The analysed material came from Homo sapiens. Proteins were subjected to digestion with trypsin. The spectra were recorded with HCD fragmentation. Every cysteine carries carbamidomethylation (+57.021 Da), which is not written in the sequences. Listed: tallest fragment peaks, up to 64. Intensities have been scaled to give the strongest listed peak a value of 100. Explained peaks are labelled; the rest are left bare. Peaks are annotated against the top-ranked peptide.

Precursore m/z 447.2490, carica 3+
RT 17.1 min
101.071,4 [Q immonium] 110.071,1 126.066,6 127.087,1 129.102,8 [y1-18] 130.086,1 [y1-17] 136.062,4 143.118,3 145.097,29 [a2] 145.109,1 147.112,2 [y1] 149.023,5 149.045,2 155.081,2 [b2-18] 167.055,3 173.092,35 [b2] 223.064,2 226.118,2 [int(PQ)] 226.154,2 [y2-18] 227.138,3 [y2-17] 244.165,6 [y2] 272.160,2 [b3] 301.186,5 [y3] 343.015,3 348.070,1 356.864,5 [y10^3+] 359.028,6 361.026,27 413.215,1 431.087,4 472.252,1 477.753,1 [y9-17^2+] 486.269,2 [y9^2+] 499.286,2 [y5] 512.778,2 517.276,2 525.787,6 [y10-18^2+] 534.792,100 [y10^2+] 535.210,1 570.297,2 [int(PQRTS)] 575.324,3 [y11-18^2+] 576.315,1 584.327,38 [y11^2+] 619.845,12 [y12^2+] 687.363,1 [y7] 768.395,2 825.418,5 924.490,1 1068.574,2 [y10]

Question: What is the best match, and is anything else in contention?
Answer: TAVPQRTSPTGPK
Assignment confidence: high